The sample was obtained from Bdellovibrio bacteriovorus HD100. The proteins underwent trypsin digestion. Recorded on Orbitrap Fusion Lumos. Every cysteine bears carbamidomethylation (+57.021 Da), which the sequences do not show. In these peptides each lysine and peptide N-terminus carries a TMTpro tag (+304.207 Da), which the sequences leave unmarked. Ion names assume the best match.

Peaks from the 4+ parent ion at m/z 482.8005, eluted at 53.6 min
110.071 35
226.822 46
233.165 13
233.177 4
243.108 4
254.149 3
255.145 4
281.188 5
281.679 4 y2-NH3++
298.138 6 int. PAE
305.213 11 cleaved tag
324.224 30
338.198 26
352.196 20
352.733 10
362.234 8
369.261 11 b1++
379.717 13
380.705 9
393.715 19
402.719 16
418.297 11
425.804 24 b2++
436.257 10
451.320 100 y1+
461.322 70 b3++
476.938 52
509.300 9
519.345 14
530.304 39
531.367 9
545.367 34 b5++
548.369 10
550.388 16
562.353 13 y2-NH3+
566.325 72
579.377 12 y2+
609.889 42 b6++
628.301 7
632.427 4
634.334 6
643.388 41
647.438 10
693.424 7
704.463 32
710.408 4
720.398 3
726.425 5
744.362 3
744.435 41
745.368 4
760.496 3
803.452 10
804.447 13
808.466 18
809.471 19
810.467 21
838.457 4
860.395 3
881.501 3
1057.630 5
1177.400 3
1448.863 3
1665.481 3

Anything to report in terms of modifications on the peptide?
No modifications to list.

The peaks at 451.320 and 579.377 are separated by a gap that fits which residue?
gap=128.057; residue=glutamine (Q); residue mass=128.059

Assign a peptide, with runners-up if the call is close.
KIAPAEMQK [99%]

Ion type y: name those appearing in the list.
y1 and y2.

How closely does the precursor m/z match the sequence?
Calculated m/z 482.8009 implies an error of -0.9 ppm.